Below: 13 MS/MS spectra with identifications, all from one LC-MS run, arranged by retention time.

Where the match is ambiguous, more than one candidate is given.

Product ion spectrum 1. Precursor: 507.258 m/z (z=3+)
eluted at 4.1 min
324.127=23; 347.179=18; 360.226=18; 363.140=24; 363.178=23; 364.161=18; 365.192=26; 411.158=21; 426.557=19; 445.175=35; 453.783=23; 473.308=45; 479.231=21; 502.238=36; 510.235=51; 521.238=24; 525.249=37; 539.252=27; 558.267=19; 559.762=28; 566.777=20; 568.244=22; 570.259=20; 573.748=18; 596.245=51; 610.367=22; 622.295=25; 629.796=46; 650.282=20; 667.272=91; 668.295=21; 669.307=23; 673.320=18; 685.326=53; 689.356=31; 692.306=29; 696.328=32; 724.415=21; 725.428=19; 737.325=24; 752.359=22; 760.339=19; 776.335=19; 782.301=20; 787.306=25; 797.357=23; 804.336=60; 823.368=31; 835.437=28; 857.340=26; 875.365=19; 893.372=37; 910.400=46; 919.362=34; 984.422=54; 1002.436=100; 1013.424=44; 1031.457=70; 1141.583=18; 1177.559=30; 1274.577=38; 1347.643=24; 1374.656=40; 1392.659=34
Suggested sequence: KDHASEQNHINVK
P(correct): 99%
Chemical formula: C63H102N22O22
Calculated mass: 1518.7539 Da
Cleavages seen: 8 of 12
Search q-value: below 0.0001
What each peak is: 910.400 (b8), 473.308 (y4), 1374.656 (y12-NH3), 1274.577 (b11), 893.372 (b8-NH3), 696.328 (y12++), 835.437 (y7-NH3), 539.252 (b5), 365.192 (int. NHI), 521.238 (b5-H2O), 324.127 (int. DHA), 363.178 (b3-H2O), 610.367 (y5), 724.415 (y6), 668.295 (b6), 650.282 (b6-H2O), 360.226 (y3), 364.161 (b3-NH3)

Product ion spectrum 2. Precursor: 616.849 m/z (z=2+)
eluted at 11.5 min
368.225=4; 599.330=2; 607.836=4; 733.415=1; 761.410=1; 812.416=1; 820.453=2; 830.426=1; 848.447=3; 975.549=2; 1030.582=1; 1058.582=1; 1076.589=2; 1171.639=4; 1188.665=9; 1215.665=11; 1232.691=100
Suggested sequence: RTTTTTVSPLR
P(correct): 90%
Chemical formula: C51H93N17O18
Calculated mass: 1231.6884 Da
Cleavages seen: 5 of 10
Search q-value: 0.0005
What each peak is: 1232.691 (precursor), 607.836 (precursor-H2O++), 368.225 (y3-NH3), 848.447 (b8), 1076.589 (y10), 820.453 (a8), 975.549 (y9), 830.426 (b8-H2O), 733.415 (a7), 761.410 (b7), 1030.582 (a10), 1058.582 (b10)

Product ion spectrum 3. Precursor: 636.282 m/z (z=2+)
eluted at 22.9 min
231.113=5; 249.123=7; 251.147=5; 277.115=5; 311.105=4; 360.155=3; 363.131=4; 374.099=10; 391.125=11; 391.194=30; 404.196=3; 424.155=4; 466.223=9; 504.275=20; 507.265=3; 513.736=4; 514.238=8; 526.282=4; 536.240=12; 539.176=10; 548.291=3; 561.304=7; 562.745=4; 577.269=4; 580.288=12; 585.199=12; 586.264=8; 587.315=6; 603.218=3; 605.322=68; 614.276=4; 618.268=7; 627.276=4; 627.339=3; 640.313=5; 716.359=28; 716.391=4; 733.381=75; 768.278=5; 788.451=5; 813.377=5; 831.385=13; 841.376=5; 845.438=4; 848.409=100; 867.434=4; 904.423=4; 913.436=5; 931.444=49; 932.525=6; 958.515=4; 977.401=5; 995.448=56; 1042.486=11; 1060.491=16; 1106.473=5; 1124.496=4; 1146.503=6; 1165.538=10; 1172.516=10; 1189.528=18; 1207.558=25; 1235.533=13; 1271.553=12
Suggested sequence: FEM[Oxidation]DQTLSER
P(correct): 99%
Chemical formula: C52H82N14O21S
Calculated mass: 1270.5500 Da
Cleavages seen: 7 of 9
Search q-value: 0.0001
What each peak is: 848.409 (y7), 733.381 (y6), 605.322 (y5), 995.448 (y8), 931.444 (y8-CH4SO), 391.194 (y3), 716.359 (y6-NH3), 504.275 (y4), 1060.491 (y9-CH4SO), 831.385 (y7-NH3), 1271.553 (precursor), 391.125 (int. M[Oxidation]DQ), 539.176 (b4), 249.123 (a2), 587.315 (y5-H2O), 768.278 (b6), 1106.473 (y9-H2O), 277.115 (b2), 562.745 (y9++), 627.276 (precursor-H2O++), 424.155 (b3), 1124.496 (y9), 360.155 (b3-CH4SO)

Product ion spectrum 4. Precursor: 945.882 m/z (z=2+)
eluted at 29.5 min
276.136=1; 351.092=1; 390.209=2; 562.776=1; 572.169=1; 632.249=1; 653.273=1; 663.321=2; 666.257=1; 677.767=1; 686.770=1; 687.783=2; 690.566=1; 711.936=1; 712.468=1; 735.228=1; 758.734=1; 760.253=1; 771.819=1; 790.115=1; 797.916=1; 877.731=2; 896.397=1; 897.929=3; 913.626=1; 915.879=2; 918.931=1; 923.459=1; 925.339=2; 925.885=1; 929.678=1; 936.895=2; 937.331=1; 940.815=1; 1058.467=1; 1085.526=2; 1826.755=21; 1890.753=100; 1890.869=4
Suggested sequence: AKDGM[Oxidation]M[Oxidation]WDC[Carbamidomethyl]TC[Carbamidomethyl]IGSAR
P(correct): 90%
Chemical formula: C74H119N23O27S4
Calculated mass: 1889.7529 Da
Cleavages seen: 4 of 15
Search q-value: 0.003
What each peak is: 1890.753 (precursor), 390.209 (y4), 936.895 (precursor-H2O++), 663.321 (y6), 677.767 (y11-H2O++), 666.257 (b6), 686.770 (y11++)

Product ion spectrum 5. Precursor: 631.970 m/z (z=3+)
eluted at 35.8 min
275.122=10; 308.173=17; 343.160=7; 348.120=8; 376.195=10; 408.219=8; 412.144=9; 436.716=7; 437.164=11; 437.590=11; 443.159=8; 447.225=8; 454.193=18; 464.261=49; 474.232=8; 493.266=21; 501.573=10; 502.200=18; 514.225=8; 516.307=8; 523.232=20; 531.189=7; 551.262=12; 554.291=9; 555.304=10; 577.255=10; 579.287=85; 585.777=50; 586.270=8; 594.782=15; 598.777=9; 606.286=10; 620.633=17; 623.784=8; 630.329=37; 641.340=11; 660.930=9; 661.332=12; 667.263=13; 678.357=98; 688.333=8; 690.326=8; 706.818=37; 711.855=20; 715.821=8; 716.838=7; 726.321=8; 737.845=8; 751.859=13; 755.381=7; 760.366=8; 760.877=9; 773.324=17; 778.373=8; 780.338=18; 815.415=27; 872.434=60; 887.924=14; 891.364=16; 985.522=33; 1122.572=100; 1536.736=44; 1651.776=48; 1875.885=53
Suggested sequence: ELDNYHHLGHVDAAFR
P(correct): 99%
Chemical formula: C84H120N26O25
Calculated mass: 1892.8918 Da
Cleavages seen: 11 of 15
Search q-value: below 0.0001
What each peak is: 1122.572 (y10), 678.357 (y6), 579.287 (y5), 872.434 (y8), 464.261 (y4), 1651.776 (y14), 1536.736 (y13), 630.329 (y11++), 706.818 (b12-H2O++), 985.522 (y9), 815.415 (y7), 493.266 (y9++), 711.855 (y12++), 454.193 (b4-H2O), 308.173 (int. HLG), 891.364 (b7-H2O), 551.262 (y14+++), 661.332 (y6-NH3), 376.195 (y3-NH3), 760.366 (y13-NH3++), 408.219 (y7++), 715.821 (b12++), 343.160 (int. LDN), 436.716 (y8++)

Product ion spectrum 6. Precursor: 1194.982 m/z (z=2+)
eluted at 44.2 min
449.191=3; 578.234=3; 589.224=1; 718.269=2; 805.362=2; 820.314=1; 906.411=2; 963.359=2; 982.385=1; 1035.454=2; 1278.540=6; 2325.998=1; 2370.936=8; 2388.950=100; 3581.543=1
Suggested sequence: C[Carbamidomethyl]ALEDETYEDGAETQVEC[Carbamidomethyl]NR
P(correct): 90%
Chemical formula: C94H145N27O42S2
Calculated mass: 2387.9482 Da
Cleavages seen: 9 of 19
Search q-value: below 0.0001
What each peak is: 2388.950 (precursor), 1278.540 (y11), 578.234 (y4), 449.191 (y3), 906.411 (y7), 718.269 (b6), 1035.454 (y8), 805.362 (y6), 982.385 (b8), 589.224 (b5)

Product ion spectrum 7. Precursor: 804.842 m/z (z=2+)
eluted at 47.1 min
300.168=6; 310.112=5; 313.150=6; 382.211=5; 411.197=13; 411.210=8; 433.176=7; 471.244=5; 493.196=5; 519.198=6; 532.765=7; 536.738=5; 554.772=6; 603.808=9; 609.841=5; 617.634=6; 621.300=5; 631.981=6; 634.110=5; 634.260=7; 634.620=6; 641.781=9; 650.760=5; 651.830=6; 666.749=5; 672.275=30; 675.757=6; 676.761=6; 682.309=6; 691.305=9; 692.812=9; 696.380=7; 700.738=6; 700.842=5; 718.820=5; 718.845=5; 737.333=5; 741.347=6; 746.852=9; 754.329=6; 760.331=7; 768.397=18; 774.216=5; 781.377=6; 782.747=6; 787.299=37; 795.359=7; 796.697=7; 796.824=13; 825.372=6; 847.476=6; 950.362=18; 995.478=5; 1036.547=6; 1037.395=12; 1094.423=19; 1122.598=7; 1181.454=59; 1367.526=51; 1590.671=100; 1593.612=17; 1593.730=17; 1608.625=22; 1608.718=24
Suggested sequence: QLWSGSYDYSSC[Carbamidomethyl]R
P(correct): 99%
Chemical formula: C69H97N19O24S
Calculated mass: 1607.6675 Da
Cleavages seen: 7 of 12
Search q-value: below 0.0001
What each peak is: 1181.454 (y10), 1367.526 (y11), 787.299 (y6), 672.275 (y5), 1094.423 (y9), 950.362 (y7), 411.197 (b3-NH3), 1037.395 (y8), 519.198 (y8++), 675.757 (y11-NH3++)

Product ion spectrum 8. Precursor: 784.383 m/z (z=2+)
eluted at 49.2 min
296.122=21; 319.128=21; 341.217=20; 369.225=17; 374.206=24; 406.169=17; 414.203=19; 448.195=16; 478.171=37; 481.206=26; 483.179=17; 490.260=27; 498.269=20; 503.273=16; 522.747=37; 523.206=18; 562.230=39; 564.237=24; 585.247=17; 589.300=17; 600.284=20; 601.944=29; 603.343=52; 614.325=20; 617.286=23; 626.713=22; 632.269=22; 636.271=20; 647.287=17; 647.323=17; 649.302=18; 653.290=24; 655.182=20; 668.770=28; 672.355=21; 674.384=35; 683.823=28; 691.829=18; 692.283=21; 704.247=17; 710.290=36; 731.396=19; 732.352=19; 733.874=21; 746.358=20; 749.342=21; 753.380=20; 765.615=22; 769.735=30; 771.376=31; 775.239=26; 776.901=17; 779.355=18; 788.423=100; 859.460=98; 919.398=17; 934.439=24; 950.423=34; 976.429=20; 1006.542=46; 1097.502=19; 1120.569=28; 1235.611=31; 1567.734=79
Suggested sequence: SVM[Oxidation]NGGFAGGALISDR
P(correct): 99%
Chemical formula: C65H106N20O23S
Calculated mass: 1566.7460 Da
Cleavages seen: 8 of 15
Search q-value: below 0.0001
What each peak is: 788.423 (y8), 859.460 (y9), 603.343 (y5), 1006.542 (y10), 562.230 (b6), 674.384 (y6), 1120.569 (y12), 490.260 (y4), 732.352 (y15-NH3++), 731.396 (y7)

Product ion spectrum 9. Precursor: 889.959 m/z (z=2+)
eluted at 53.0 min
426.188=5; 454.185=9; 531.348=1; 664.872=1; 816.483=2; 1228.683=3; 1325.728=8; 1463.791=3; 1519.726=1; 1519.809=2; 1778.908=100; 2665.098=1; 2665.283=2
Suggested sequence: VC[Carbamidomethyl]GHPPVTDGIDTLGLK
P(correct): 90%
Chemical formula: C77H127N21O25S
Calculated mass: 1777.9033 Da
Cleavages seen: 6 of 16
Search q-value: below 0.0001
What each peak is: 1778.908 (precursor), 454.185 (b4), 1325.728 (y13), 426.188 (a4), 1228.683 (y12), 816.483 (y8), 1519.809 (y15), 1519.726 (b15), 531.348 (y5)

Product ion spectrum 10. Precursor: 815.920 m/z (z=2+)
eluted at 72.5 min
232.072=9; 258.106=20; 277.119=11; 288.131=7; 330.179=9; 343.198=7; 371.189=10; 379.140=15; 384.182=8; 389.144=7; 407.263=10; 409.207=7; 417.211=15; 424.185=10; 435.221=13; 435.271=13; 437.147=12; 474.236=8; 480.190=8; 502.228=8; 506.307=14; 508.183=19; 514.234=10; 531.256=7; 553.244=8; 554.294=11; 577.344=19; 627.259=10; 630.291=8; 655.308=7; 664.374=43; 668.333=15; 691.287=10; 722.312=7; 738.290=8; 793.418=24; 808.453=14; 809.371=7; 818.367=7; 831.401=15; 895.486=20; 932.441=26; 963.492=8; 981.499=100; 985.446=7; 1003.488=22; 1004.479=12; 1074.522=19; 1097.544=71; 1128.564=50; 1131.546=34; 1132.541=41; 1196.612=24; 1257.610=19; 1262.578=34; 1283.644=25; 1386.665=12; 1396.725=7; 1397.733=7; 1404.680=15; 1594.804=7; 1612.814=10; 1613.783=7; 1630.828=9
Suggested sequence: FSLSVDSSSNTVFLK
P(correct): 99%
Chemical formula: C73H115N17O25
Calculated mass: 1629.8250 Da
Cleavages seen: 7 of 14
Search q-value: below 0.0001
What each peak is: 1097.544 (y10), 1283.644 (y12), 1196.612 (y11), 895.486 (y8), 417.211 (b4-H2O), 808.453 (y7), 435.221 (b4), 407.263 (y3), 1630.828 (precursor), 330.179 (b3-H2O), 1397.733 (y13 isotope), 1396.725 (y13)

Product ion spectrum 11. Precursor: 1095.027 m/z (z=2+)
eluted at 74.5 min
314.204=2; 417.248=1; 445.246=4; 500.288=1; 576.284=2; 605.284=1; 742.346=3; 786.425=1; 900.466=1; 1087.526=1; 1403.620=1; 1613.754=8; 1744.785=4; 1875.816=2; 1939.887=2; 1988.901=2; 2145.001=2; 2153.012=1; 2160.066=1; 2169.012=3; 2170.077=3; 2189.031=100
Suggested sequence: SIIMMPIGGFDDGLHSQNEK
P(correct): 90%
Chemical formula: C94H149N25O31S2
Calculated mass: 2188.0293 Da
Cleavages seen: 8 of 19
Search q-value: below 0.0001
What each peak is: 2189.031 (precursor), 1613.754 (y15), 1744.785 (y16), 445.246 (b4), 742.346 (y6), 1988.901 (y18), 1875.816 (y17), 314.204 (b3), 576.284 (b5), 900.466 (b9), 417.248 (a4), 1403.620 (y13), 605.284 (y5), 786.425 (b7)

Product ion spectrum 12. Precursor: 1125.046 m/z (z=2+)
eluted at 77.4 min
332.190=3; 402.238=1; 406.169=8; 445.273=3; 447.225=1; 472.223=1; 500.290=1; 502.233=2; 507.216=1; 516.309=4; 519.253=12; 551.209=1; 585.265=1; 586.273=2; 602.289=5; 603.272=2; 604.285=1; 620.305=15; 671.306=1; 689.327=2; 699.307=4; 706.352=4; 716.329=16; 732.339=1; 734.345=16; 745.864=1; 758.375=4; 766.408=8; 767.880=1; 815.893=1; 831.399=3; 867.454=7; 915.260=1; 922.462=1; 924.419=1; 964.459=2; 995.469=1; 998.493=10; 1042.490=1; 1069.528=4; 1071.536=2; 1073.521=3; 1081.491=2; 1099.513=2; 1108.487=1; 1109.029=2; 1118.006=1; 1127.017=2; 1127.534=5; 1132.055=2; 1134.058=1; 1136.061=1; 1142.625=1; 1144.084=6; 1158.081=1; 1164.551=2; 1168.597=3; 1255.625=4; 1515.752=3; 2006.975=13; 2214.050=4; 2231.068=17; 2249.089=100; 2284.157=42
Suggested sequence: NQYLTNPYSVAMTSYALANK
P(correct): 99%
Chemical formula: C100H153N25O32S
Calculated mass: 2248.0834 Da
Cleavages seen: 15 of 19
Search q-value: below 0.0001
What each peak is: 2249.089 (precursor), 716.329 (b6-H2O), 734.345 (b6), 620.305 (b5), 2006.975 (y18), 519.253 (b4), 998.493 (y9), 766.408 (y7), 406.169 (b3), 867.454 (y8), 602.289 (b5-H2O), 516.309 (y5), 1255.625 (y12), 1069.528 (y10), 758.375 (y14++), 706.352 (a6), 445.273 (y4), 332.190 (y3), 1515.752 (y14), 1168.597 (y11), 831.399 (b7), 1081.491 (b9), 502.233 (b4-NH3), 603.272 (b5-NH3), 922.462 (y17++), 995.469 (y18-NH3++), 447.225 (int. PYSV)

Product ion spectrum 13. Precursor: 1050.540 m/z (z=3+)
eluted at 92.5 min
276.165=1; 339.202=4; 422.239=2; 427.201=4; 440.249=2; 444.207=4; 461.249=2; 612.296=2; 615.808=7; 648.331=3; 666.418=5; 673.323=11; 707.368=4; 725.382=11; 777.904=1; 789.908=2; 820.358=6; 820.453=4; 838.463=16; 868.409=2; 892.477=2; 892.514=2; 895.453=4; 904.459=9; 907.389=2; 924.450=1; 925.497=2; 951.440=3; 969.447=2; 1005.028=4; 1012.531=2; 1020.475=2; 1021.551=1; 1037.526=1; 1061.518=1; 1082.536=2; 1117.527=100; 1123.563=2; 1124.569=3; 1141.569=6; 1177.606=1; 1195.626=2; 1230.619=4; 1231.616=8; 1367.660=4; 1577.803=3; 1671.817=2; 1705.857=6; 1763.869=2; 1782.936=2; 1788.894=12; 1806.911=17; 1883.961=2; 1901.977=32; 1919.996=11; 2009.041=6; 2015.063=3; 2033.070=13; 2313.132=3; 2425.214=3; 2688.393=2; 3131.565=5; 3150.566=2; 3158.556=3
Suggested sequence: TVGDAPALLSSEPEPIQTLIPLSM[Oxidation]PDANTR
P(correct): 99%
Chemical formula: C136H225N35O48S
Calculated mass: 3148.5962 Da
Cleavages seen: 19 of 29
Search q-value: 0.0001
What each peak is: 1117.527 (y10), 1901.977 (b19-H2O), 1806.911 (b18), 838.463 (b9), 2033.070 (b20), 1788.894 (b18-H2O), 673.323 (y6), 1919.996 (b19), 725.382 (b8), 615.808 (y11++), 1141.569 (b12), 1705.857 (b17), 820.358 (y7), 2009.041 (y18), 666.418 (int. PIQTLI), 707.368 (b8-H2O), 444.207 (b5), 1005.028 (y18++), 820.453 (b9-H2O), 1230.619 (y11), 1367.660 (b14), 339.202 (int. PIQ), 2425.214 (y22), 1577.803 (b16), 2015.063 (b20-H2O), 1782.936 (y16), 907.389 (y8), 925.497 (b10), 612.296 (b7), 1012.531 (b11), 2688.393 (y25-H2O), 1020.475 (y9), 440.249 (int. PIQT), 461.249 (y4), 1123.563 (b12-H2O), 777.904 (y14-H2O++), 276.165 (y2)

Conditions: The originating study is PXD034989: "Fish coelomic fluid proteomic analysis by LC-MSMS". The study characterises the proteome of rainbow trout coelomic fluid and looks for proteins that explain why salmonid eggs stay viable after ovulation. Coelomic fluid from three salmonid species was compared with ovarian fluid from non-salmonid fishes. Rainbow trout coelomic fluid was also fractionated by gel filtration and anion exchange, and the fractions that preserved egg viability were analysed. Protease used: trypsin. Run on timsTOF Pro.